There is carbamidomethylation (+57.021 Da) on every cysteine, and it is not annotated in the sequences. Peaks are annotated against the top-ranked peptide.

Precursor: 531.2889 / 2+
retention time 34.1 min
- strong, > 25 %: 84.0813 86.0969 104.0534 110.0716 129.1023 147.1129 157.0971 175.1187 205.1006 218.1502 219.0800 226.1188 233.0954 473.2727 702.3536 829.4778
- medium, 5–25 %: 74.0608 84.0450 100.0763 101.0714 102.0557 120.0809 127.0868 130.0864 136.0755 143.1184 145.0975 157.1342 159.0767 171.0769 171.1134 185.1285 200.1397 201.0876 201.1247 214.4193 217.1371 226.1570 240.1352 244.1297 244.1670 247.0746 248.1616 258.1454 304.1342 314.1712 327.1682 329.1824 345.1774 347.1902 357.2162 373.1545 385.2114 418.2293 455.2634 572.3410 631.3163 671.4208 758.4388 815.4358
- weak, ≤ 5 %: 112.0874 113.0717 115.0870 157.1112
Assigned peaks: 147.1129 is y1 +K, 248.1616 is y2 +T, 473.2727 is y4 +PQ, 572.3410 is y5 +V, 758.4388 is y7 +SV, 829.4778 is y8 +A, 233.0954 is b2 +TM, 304.1342 is b3 +A, 129.1023 is y1-H2O, 130.0864 is y1-NH3, 455.2634 is y4-H2O, 373.1545 is b4-H2O, 74.0608 is a1, 205.1006 is a2, 240.1352 is int. ASV-H2O, 258.1454 is int. ASV, 327.1682 is int. PQT, 357.2162 is int. ASVV, 84.0450 is imm(Q-NH3), 84.0813 is imm(K-NH3), 101.0714 is imm(Q), 104.0534 is imm(M)
Proposed peptide: TMASVVPQTK
Probability: 99%
Also possible: nothing close
PTMs: none | Chemical formula: C45H80N12O15S | Theoretical neutral mass: 1060.5587 Da | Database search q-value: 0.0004 | From protein: Uncharacterized protein (DPMN_109177, A0A9D4QLQ9) | Protein positions: 565-574 | Species: Dreissena polymorpha | Residues whose order the peaks leave open: T1-M2, S4-V5, P7-Q8

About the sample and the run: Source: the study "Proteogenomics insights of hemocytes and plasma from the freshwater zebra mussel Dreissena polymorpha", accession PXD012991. In terms of species, the sample is from Dreissena polymorpha. Digestion protease: trypsin. The data come from Q Exactive.